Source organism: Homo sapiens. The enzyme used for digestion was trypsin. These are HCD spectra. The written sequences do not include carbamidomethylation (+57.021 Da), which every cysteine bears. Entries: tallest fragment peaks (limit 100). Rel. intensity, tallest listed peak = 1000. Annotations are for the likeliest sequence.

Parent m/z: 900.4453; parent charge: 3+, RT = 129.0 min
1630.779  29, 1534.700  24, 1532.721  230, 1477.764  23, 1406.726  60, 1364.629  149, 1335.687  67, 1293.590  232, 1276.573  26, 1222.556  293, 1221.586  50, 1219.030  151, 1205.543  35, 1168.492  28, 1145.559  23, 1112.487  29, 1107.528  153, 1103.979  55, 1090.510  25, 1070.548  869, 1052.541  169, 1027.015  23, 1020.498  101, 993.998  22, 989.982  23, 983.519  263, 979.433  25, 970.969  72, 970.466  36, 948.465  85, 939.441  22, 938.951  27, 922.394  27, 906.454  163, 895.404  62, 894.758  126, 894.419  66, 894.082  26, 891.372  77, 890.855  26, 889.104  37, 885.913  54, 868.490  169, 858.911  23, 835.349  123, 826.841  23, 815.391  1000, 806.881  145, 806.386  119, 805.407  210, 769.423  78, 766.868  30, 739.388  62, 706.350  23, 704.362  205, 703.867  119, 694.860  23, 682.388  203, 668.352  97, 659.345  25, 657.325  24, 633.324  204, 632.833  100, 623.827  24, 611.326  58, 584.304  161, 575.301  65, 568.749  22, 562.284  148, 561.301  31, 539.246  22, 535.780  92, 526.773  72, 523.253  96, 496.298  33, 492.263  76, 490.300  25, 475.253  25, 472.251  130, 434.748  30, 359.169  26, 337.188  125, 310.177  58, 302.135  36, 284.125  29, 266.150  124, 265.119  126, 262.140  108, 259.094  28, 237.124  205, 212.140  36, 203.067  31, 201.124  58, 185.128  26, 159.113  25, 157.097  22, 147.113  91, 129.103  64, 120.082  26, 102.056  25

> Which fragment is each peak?
y1 = 147.113, y2 = 262.140, y4 = 475.253, y5 = 562.284, y6 = 633.324, y7 = 704.362, y8 = 805.407, y9 = 906.454, y10 = 1020.498, y11 = 1107.528, y12 = 1222.556, y13 = 1293.590, y14 = 1364.629, y16 = 1532.721, y16++ = 766.868, y17++ = 815.391, y18++ = 858.911, b2 = 203.067, b3 = 359.169, b4 = 472.251, b6 = 682.388, b7 = 769.423, b8 = 868.490, b8++ = 434.748, b9 = 983.519, b9++ = 492.263, b10 = 1070.548, b10++ = 535.780, b11++ = 584.304, b12++ = 632.833, b13 = 1335.687, b13++ = 668.352, b14 = 1406.726, b14++ = 703.867, b15 = 1477.764, b15++ = 739.388, y1-H2O = 129.103, y11-NH3 = 1090.510, y12-NH3 = 1205.543, y13-NH3 = 1276.573, y17-H2O++ = 806.386, y17-NH3++ = 806.881, b10-H2O = 1052.541, b10-H2O++ = 526.773, b11-H2O++ = 575.301, b12-H2O++ = 623.827, b13-H2O++ = 659.345, b14-H2O++ = 694.860, b19-H2O++ = 938.951, b19-NH3++ = 939.441, b20-NH3++ = 989.982, precursor-NH3+++ = 894.758, int. IS = 201.124, int. PPA = 266.150, int. SVD-H2O = 284.125, int. SVD = 302.135, int. PPAA = 337.188, int. PPAAAD = 523.253

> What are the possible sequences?
#1 DSRLPISVDSPPAAADSNTTAASNVDK, probability 99%

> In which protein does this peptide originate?
Girdin (CCDC88A, Q3V6T2), residues 1828 to 1854.

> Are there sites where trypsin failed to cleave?
1 found, after R3.

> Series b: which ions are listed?
b2, b3, b4, b6, b7, b8, b9, b10, b11, b12, b13, b14 and b15.